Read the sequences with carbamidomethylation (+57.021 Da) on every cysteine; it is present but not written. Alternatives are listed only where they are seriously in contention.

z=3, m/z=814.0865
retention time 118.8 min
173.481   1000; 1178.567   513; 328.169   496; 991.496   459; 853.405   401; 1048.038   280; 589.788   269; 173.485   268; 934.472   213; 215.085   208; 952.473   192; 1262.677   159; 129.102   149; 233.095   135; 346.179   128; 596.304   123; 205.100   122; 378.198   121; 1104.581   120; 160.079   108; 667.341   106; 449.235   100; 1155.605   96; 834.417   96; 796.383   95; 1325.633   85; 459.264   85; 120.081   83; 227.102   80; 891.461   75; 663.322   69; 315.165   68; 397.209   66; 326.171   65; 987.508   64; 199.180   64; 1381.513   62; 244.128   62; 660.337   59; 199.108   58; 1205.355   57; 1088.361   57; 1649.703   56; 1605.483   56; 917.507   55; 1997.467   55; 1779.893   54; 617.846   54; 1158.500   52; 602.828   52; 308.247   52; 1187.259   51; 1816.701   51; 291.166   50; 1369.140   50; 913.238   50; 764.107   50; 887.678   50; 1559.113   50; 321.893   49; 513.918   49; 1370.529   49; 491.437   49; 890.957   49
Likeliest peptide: MTILNSLVDKFPEVGEAFASGSK
Reliability: 99%
Modifications: none | Explained intensity: 66% | Backbone bonds with an ion: 17 of 22 | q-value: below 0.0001 | From protein: Uncharacterized protein (CHLRE_01g061077v5, A8JCS8) | Species: Chlamydomonas reinhardtii | Order taken from the database: M1-T2, V8-D9, P12-E13, G21-K23
Fragment annotation: y3 +GSK (291.17) | y4 +S (378.20) | y5 +A (449.24) | y6 +F (596.30) | y7 +A (667.34) | y8 +E (796.38) | y9 +G (853.41) | y10 +V (952.47) | y12 +PE (1178.57) | y12++ (589.79) | y13 +F (1325.63) | y13++ (663.32) | y16++ +VDK (834.42) | y17++ +L (890.96) | y18++ +S (934.47) | y19++ +N (991.50) | y20++ +L (1048.04) | y21++ +I (1104.58) | b2 +MT (233.10) | b3 +I (346.18) | b4 +L (459.26) | b6 +NS (660.34) | b9 +LVD (987.51) | b11 +KF (1262.68) | y1-H2O (129.10) | b2-H2O (215.09) | b3-H2O (328.17) | a2 (205.10) | PE-CO internal (199.11) | PE internal (227.10) | DK internal (244.13) | LNS internal (315.17) | PEV internal (326.17) | imm(F) (120.08) | y17++ isotope (891.46)

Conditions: The sample was obtained from Chlamydomonas reinhardtii. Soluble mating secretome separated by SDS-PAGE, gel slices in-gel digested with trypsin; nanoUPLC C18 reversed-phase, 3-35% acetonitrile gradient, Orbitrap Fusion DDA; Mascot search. Sample details: material: soluble secretome of mating gametes; extract: SDS-PAGE gel slice, tryptic digest. Protease for the digest: trypsin. Tandem mass spectra were obtained on Orbitrap Fusion by means of HCD fragmentation.